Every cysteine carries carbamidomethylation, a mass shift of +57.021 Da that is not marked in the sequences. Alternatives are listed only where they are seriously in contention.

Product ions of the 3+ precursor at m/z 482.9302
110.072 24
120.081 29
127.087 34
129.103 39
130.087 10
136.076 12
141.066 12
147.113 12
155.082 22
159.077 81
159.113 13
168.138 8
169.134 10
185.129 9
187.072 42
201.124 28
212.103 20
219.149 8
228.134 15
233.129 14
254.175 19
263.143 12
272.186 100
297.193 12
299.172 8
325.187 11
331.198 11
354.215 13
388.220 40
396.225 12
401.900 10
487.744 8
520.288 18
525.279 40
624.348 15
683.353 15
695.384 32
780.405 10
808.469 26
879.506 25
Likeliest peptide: DAGPGGLALAVHGPSK (very strong)
Chemical formula: C63H103N19O20
Error: +4.2 ppm
Cleavages seen: 10 of 15
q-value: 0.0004
Measured neutral mass: 1445.769 Da
Residues whose order the peaks leave open: D1-A2, P4-L7, P14-S15
Peak labels:
  159.077 a2
  187.072 b2
  525.279 y5
  388.220 y4
  129.103 y1-H2O
  127.087 internal GP-CO
  695.384 y7
  808.469 y8
  879.506 y9
  110.072 imm(H)
  155.082 internal GP
  212.103 internal GPG
  624.348 y6
  228.134 internal GGL
  396.225 y8-NH3++
  263.143 y5++
  147.113 y1
  331.198 y3
  325.187 internal PGGL
  130.087 y1-NH3
  401.900 y13+++
  185.129 internal LA
  299.172 internal GGLA

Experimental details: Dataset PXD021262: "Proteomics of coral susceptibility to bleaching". The sample: organism: Montipora capitata; material: coral tissue and skeletal matrix. Digestion enzyme: trypsin. Measured on Q Exactive (HCD).